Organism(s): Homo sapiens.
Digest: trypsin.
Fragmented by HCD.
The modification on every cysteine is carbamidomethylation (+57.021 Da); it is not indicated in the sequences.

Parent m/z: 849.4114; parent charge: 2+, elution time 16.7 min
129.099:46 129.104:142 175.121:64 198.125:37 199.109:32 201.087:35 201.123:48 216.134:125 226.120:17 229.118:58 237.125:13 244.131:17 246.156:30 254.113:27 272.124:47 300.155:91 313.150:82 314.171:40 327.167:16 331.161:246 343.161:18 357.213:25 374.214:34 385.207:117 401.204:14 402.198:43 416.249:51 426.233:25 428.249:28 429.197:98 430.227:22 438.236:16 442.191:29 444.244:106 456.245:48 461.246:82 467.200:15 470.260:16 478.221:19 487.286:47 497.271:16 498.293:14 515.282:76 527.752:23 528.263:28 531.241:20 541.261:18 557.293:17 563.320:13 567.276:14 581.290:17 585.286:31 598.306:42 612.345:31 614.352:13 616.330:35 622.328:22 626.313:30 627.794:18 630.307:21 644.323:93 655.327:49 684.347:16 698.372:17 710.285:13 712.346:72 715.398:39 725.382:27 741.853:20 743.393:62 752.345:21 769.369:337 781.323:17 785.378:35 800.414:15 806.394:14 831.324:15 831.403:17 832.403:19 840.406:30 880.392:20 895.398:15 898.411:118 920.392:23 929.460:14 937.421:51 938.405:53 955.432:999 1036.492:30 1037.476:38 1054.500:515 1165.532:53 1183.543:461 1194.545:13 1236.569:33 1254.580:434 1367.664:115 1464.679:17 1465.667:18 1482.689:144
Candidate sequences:
* SKDLAEVGEGGGHSQAR [almost certain]
Elemental formula: C68H112N24O27
Calculated monoisotopic mass: 1696.8129 Da
Error: -2.7 ppm
Explained intensity: 83%
Species: Homo sapiens
Measured neutral mass: 1696.808 Da
Fragment matches: y1 175.121, y2 246.156, y3 374.214, y4 461.246, y5 598.306, y6 655.327, y7 712.346, y8 769.369, y9 898.411, y10 955.432, y10++ 478.221, y11 1054.500, y11++ 527.752, y12 1183.543, y13 1254.580, y13++ 627.794, y14 1367.664, y15 1482.689, y15++ 741.853, b2 216.134, b3 331.161, b4 444.244, b5 515.282, b6 644.323, b7 743.393, b8 800.414, b9 929.460, y8-NH3 752.345, y9-H2O 880.392, y10-H2O 937.421, y10-NH3 938.405, y11-H2O 1036.492, y11-NH3 1037.476, y12-H2O 1165.532, y13-H2O 1236.569, y15-H2O 1464.679, y15-NH3 1465.667, b2-H2O 198.125, b2-NH3 199.109, b3-H2O 313.150, b4-H2O 426.233, b5-H2O 497.271, b6-H2O 626.313, b7-H2O 725.382, a4 416.249, a5 487.286, a6 616.330, a7 715.398, p-H2O++ 840.406, int(AE) 201.087, int(DL-CO) 201.123, int(DL) 229.118, int(KD) 244.131, int(DLA) 300.155, int(LAE) 314.171, int(VGEG) 343.161, int(KDL) 357.213, int(KDLA) 428.249, int(DLAE) 429.197